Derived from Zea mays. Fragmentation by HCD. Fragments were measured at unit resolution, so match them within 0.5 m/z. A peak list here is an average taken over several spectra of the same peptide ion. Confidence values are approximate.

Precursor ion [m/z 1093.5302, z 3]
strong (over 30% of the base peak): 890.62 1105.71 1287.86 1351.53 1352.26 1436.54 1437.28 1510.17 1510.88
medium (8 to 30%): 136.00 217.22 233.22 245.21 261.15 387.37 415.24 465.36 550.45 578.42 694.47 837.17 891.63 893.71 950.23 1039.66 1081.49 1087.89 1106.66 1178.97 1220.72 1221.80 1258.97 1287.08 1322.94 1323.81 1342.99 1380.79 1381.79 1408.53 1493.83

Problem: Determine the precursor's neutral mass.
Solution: 3277.569 Da, the result of (m/z minus 1.00728) times 3.

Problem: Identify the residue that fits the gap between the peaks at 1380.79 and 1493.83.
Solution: The interval measures 113.04 and matches leucine or isoleucine (L/I), residue mass 113.08.

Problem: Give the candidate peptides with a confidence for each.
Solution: YPFGIGAGC[Carbamidomethyl]YRPGFEIIC[Carbamidomethyl]DGGTPVLFGTTR
Posterior probability: 0.99

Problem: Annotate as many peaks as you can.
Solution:
- y6, 694.47
- y8, 890.62
- y11, 1105.71
- y12, 1220.72
- y13, 1380.79
- y14, 1493.83
- y21²⁺, 1178.97
- y22²⁺, 1258.97
- y23²⁺, 1287.08
- y24²⁺, 1322.94
- y25²⁺, 1351.53
- y27²⁺, 1436.54
- y28²⁺, 1510.17
- y29³⁺, 1039.66
- b2, 261.15
- b4, 465.36
- b5, 578.42
- b15²⁺, 837.17
- b16²⁺, 893.71
- b17²⁺, 950.23
- a2, 233.22
- a5, 550.45
- y8 M+1, 891.63
- y11 M+1, 1106.66
- y12 M+1, 1221.80
- y13 M+1, 1381.79

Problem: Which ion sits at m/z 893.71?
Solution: The ion observed at m/z 893.71 is b16²⁺. It represents the first 16 residues (YPFGIGAGCYRPGFEI), charge 2+.

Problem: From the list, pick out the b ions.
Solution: b2, b4, b5, b15, b16 and b17.

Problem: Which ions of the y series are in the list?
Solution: y6, y8, y11, y12, y13, y14, y21, y22, y23, y24, y25, y27, y28 and y29.